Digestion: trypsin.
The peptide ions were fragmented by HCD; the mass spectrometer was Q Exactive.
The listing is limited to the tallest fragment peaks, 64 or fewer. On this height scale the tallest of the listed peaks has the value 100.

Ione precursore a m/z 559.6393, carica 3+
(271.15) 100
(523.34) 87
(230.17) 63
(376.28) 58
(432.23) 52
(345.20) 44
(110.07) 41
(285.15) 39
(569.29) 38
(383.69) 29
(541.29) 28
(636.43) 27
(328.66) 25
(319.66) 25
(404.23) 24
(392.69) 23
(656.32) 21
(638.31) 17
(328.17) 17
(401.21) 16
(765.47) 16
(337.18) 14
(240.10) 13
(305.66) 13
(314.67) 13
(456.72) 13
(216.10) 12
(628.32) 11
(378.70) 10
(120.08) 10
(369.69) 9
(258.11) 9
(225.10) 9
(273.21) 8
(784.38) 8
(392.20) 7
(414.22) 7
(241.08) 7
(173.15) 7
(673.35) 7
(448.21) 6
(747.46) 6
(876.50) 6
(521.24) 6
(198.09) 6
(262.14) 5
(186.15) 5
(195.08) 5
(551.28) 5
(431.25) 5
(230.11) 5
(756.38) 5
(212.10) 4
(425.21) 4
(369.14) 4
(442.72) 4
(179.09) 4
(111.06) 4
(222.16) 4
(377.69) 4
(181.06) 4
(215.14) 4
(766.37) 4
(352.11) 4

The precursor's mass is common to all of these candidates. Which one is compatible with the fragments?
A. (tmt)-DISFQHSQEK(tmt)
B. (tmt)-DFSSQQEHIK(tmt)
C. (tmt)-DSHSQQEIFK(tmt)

C ((tmt)-DSHSQQEIFK(tmt)).

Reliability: 99%
Fragment ions: {"376.28": "y1", "523.34": "y2", "636.43": "y3", "765.47": "y4", "345.20": "b1", "432.23": "b2", "569.29": "b3", "285.15": "b3++", "656.32": "b4", "328.66": "b4++", "784.38": "b5", "392.69": "b5++", "456.72": "b6++", "521.24": "b7++", "747.46": "y4-H2O", "876.50": "y5-NH3", "414.22": "b2-H2O", "551.28": "b3-H2O", "638.31": "b4-H2O", "319.66": "b4-H2O++", "766.37": "b5-H2O", "383.69": "b5-H2O++", "448.21": "b6-NH3++", "404.23": "a2", "541.29": "a3", "628.32": "a4", "756.38": "a5", "198.09": "internal SQ-H2O", "216.10": "internal SQ", "225.10": "internal SH", "230.11": "internal QE-CO", "240.10": "internal QE-H2O", "258.11": "internal QE", "110.07": "imm. H", "120.08": "imm. F", "230.17": "tag ion"}